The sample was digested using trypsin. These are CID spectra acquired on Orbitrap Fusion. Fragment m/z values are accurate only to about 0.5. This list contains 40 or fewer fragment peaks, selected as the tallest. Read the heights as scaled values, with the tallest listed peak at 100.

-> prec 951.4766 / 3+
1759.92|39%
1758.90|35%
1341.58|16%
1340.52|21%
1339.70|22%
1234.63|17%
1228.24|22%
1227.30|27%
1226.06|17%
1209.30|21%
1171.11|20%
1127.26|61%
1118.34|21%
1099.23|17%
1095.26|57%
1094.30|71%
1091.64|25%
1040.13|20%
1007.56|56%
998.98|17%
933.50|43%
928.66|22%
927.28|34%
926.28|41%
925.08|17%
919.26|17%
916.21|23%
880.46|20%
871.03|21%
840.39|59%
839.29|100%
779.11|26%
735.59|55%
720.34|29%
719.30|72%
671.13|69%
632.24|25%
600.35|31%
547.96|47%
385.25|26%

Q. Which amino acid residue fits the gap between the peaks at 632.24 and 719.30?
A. The interval measures 87.06 and matches serine (S), residue mass 87.03.

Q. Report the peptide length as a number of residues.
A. It contains 25 residues.

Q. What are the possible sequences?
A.
  (tmt)-STVDSPPWQLESSDPASPAASQPLR (prob. 99%)

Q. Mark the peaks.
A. y3 at 385.25; y11++ at 547.96; y5 at 600.35; b4 at 632.24; y6 at 671.13; b5 at 719.30; b5 isotope at 720.34; b12++ at 779.11; y8 at 839.29; y8 isotope at 840.39; b14-H2O++ at 871.03; b15-H2O++ at 919.26; y9 at 926.28; b15++ at 928.66; b17-H2O++ or b17-NH3++ at 998.98; b17++ at 1007.56; b19++ at 1091.64; y11 at 1094.30; y11 isotope at 1095.26; b8 at 1099.23; b20-H2O++ or b20-NH3++ at 1118.34; b20++ at 1127.26; b22-H2O++ or b22-NH3++ at 1226.06; b9 at 1227.30; b9 isotope at 1228.24; b22++ at 1234.63; b24++ at 1339.70; b14 at 1758.90; b14 isotope at 1759.92